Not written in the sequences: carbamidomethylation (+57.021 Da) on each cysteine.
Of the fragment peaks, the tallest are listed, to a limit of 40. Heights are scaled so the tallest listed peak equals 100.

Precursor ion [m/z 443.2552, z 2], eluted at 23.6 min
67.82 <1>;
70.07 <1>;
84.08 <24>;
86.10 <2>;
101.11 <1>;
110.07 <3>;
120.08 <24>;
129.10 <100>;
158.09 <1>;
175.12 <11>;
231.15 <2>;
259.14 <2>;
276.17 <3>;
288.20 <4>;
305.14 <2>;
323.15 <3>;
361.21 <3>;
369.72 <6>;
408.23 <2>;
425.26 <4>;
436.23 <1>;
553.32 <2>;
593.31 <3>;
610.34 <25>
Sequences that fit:
1. FKGQHIR (confidence 0.99)
Modified residues: none; Formula: C40H64N14O9; Calculated monoisotopic mass: 884.4981 Da; Explained intensity: 54%; Cleavages seen: 6 of 6; Species: Homo sapiens; Precursor neutral mass: 884.496 Da; Order not shown by the fragments: none
Interpreted peaks: 175.12 -> y1 +R | 288.20 -> y2 +I | 425.26 -> y3 +H | 553.32 -> y4 +Q | 610.34 -> y5 +G | 369.72 -> y6++ +K | 276.17 -> b2 +FK | 158.09 -> y1-NH3 | 408.23 -> y3-NH3 | 593.31 -> y5-NH3 | 361.21 -> y6-NH3++ | 259.14 -> b2-NH3 | 323.15 -> internal-GQH | 436.23 -> internal-GQHI | 84.08 -> immonium K-NH3 | 86.10 -> immonium L/I | 101.11 -> immonium K | 110.07 -> immonium H | 120.08 -> immonium F

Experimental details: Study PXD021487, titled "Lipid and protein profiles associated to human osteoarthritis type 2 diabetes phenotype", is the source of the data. Sample from Homo sapiens. Peptides were produced with trypsin as the protease. Fragmentation by HCD; spectra measured on Q Exactive.